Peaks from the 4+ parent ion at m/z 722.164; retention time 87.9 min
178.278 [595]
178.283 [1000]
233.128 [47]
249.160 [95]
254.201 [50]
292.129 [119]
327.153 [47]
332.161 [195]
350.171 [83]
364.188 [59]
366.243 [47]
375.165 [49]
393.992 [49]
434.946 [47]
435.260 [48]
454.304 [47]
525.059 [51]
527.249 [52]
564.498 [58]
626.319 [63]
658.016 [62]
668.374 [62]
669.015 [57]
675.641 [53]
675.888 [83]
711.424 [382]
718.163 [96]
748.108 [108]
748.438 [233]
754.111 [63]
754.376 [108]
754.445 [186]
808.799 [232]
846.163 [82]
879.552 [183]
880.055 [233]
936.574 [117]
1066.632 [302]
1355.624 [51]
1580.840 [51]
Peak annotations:
mz,ion
711.424,y19^3
1066.632,y19^2
880.055,y16^2 13C
332.161,b3-H2O
879.552,y16^2
936.574,y17^2
754.376,b6
350.171,b3
675.888,y23^4 13C
846.163,y22^3
754.111,y20^3
626.319,b5
668.374,y6
364.188,internal SYL
675.641,y23^4
527.249,internal SYLY
375.165,internal PYN
Best hit: VSYLYQPYNPAILRLITLVIEAAHK 0.90
Modified residues: none; Calculated monoisotopic mass: 2884.6215 Da; Matched intensity: 39%; Bond coverage: 7 of 24; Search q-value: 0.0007

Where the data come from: Source species: Bacillus subtilis subsp. subtilis str. 168. Sample conditions: strain: 168; material: cells, soluble proteome; treatment: in-cell crosslinking with DSSO; extract: crosslinked peptides enriched by cation exchange and size exclusion chromatography. The peptides result from digestion with trypsin. Recorded on Orbitrap Fusion Lumos.